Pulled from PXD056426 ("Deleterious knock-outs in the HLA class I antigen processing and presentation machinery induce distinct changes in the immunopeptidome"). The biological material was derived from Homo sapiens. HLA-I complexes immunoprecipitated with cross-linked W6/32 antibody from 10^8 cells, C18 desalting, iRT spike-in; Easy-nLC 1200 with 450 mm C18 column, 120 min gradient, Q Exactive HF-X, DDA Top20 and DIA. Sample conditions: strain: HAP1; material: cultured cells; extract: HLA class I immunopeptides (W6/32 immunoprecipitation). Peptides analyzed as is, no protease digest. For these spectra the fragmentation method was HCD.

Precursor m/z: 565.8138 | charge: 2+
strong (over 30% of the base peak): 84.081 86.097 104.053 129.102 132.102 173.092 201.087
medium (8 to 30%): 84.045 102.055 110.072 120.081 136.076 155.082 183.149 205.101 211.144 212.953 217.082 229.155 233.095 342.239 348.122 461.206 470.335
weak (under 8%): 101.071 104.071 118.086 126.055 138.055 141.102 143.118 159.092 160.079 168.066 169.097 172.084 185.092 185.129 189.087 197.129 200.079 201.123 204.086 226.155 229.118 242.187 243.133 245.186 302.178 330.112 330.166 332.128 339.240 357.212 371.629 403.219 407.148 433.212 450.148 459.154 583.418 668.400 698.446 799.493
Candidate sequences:
#1 AEMTDIKPIL: 0.99
Mods: none
Theoretical neutral mass: 1129.6053 Da
Error: +6.8 ppm
Matched intensity: 66%
Bond coverage: 8 of 9
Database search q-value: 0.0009
Taxon: Homo sapiens
Residues the ladder does not order: A1-E2
Peak annotations:
- immonium E-H2O, 84.045
- immonium K-NH3, 84.081
- immonium L/I, 86.097
- immonium E, 102.055
- immonium M, 104.053
- y1+, 132.102
- a2+, 173.092
- int. PI-CO, 183.149
- int. TD-CO, 189.087
- b2+, 201.087
- int. DI-CO, 201.123
- int. MT-CO, 205.101
- int. PI, 211.144
- int. TD, 217.082
- int. KP, 226.155
- int. DI, 229.118
- int. MT, 233.095
- int. IK, 242.187
- y2+, 245.186
- int. MTD-H2O, 330.112
- int. TDI, 330.166
- b3+, 332.128
- int. IKP, 339.240
- y3+, 342.239
- int. MTD, 348.122
- int. DIK, 357.212
- int. MTDI, 461.206
- y4+, 470.335
- y5+, 583.418
- y6+, 698.446
- y7+, 799.493